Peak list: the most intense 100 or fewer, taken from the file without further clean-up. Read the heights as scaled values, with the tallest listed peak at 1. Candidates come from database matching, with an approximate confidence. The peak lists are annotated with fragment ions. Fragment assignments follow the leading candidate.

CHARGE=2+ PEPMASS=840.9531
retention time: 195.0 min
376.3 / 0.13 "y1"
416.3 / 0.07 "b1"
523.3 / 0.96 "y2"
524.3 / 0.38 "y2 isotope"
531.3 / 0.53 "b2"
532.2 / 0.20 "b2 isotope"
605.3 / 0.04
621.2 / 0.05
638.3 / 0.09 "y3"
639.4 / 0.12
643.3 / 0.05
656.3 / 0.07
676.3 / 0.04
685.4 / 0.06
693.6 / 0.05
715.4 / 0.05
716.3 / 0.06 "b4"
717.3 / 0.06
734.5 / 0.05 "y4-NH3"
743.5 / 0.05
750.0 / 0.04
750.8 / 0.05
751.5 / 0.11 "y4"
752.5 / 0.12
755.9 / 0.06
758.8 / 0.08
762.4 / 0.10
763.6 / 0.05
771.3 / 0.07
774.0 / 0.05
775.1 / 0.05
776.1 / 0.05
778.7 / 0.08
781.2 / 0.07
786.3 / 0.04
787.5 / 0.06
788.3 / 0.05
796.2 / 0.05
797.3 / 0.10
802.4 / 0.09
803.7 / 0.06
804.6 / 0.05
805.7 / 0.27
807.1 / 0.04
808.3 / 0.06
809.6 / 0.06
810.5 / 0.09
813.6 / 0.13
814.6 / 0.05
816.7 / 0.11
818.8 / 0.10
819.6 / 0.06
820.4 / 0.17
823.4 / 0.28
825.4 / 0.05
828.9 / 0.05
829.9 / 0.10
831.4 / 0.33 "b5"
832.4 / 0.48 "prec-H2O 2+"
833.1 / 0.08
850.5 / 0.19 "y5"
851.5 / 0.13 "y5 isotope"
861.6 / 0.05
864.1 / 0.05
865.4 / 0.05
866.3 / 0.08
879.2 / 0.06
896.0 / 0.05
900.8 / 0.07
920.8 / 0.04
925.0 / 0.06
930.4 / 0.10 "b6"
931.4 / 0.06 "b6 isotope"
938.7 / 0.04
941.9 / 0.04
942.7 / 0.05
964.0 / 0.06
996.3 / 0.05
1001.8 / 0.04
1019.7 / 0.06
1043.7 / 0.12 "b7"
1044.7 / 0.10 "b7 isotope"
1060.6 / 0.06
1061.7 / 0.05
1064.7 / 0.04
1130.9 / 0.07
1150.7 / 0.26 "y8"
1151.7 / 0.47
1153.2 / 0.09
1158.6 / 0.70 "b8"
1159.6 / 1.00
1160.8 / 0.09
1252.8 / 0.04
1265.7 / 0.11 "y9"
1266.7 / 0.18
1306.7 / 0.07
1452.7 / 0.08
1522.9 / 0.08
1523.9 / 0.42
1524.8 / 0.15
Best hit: (tmt)-WDGQDVLDFK(tmt) (almost certain, 99%)
Molecular formula: C72[13C]8H119N15[15N]2O22
Calculated mass: 1679.8925 Da
Mass error: -0.5 ppm
Source protein: Peroxisomal acyl-coenzyme A oxidase 3 (Acox3, Q63448)
Location: 39-48
Taxon: Rattus norvegicus

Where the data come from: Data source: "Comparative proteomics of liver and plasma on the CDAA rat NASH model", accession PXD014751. This one is from Rattus norvegicus. Sample details: strain: Han Wistar (RjHan:WI); time: 12 weeks on diet; diet: CDAA and CSAA animals mixed in one TMT plex. The enzyme used for digestion was trypsin. Instrument: Orbitrap Fusion Lumos; fragmentation: CID. Expect fragment mass errors of up to 0.5 m/z.